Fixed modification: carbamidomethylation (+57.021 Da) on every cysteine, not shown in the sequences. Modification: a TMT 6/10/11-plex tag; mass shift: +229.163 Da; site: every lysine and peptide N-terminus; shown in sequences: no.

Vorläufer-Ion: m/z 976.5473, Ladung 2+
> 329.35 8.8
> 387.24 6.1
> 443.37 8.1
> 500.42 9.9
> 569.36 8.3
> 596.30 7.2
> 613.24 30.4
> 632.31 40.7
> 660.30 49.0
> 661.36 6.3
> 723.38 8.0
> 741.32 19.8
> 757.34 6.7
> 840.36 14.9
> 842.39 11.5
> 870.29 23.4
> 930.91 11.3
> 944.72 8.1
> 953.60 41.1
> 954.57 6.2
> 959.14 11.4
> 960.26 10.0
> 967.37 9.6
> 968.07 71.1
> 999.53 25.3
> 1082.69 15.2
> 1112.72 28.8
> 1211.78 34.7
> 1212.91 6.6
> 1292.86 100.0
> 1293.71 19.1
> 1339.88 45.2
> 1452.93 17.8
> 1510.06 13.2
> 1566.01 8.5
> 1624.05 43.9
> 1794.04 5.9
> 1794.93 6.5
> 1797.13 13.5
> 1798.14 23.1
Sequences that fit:
  VNGCPIELVQPEVLR 99%
Modified residues: only the fixed ones
Elemental formula: C83[13C]4H147N22[15N]O25S
Mass error: +1.9 ppm
Protein: 40S ribosomal protein S16-1 (PAPYR_5594, A0ABQ8UHB8)
Peaks accounted for: 329.35 [b1], 387.24 [y3], 443.37 [b2], 500.42 [b3], 596.30 [y5-NH3], 613.24 [y5], 632.31 [a4], 660.30 [b4], 661.36 [b4 M+1], 723.38 [y6-H2O], 741.32 [y6], 757.34 [b5], 840.36 [y7], 842.39 [a6], 870.29 [b6], 953.60 [y8], 954.57 [y8 M+1], 967.37 [prec-H2O++], 999.53 [b7], 1082.69 [y9], 1112.72 [b8], 1211.78 [b9], 1212.91 [b9 M+1], 1292.86 [y11], 1293.71 [y11 M+1], 1339.88 [b10], 1452.93 [y12], 1510.06 [y13], 1566.01 [b12], 1624.05 [y14]

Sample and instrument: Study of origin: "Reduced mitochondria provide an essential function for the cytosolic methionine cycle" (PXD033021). Species of origin: Paratrimastix pyriformis. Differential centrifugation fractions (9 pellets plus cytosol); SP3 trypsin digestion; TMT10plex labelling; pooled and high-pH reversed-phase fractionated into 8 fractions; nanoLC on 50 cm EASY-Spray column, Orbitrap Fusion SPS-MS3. Conditions of this sample: material: cells; tmt channels: differential centrifugation subcellular fractions (LOPIT). Proteins were cut into peptides with trypsin. Which instrument and fragmentation? Orbitrap Fusion and CID. The fragment scans are low resolution (about ±0.5 m/z).